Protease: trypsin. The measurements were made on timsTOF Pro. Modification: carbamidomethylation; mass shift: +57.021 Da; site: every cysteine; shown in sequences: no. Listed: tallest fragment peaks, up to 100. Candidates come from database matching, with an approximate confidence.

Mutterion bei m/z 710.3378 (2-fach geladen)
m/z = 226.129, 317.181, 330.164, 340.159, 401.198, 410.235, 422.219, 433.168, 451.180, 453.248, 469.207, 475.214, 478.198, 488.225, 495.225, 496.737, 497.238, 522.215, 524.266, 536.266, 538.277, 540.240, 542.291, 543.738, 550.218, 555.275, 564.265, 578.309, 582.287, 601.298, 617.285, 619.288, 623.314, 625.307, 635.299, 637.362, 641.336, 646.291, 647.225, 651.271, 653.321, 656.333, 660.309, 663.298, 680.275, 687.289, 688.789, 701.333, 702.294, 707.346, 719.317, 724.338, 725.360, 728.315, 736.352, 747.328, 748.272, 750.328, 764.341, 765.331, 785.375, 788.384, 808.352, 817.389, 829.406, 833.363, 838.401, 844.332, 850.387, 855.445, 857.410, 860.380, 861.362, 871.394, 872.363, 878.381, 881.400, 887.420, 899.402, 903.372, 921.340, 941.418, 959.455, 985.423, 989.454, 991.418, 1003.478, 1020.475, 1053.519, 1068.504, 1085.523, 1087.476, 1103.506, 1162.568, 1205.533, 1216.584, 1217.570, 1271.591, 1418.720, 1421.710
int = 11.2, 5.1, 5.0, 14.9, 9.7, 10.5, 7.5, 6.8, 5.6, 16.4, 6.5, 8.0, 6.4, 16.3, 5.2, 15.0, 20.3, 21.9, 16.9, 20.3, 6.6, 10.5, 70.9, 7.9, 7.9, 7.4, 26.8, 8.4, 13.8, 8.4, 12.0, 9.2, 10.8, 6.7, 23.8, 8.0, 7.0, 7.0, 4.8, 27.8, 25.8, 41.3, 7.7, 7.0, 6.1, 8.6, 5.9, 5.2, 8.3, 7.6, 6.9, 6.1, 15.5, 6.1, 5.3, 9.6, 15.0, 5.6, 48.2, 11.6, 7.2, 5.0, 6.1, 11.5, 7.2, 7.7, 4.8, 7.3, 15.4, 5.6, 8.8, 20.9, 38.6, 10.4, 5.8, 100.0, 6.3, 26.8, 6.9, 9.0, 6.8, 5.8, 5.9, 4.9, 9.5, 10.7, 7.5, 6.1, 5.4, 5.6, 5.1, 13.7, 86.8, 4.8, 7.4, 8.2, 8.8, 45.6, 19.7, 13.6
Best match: ITDAYAENPQIAN
Confidence: confident
Mods: none
Formula: C61H94N16O23
Theoretical neutral mass: 1418.6678 Da
Mass error: -4.7 ppm
Share of listed intensity explained: 44%
Cleavages seen: 9 of 12
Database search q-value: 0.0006
Precursor neutral mass: 1418.661 Da
Fragment ions:
  317.181 y3
  542.291 y5
  656.333 y6
  785.375 y7
  1205.533 y11
  330.164 b3
  401.198 b4
  564.265 b5
  635.299 b6
  764.341 b7
  878.381 b8
  1103.506 b10
  1216.584 b11
  838.401 y8-18
  617.285 b6-18
  860.380 b8-18
  861.362 b8-17
  536.266 a5
  736.352 a7
  850.387 a8
  701.333 precursor-18^2+
  340.159 int(NPQ)
  410.235 int(PQIA)
  451.180 int(TDAY)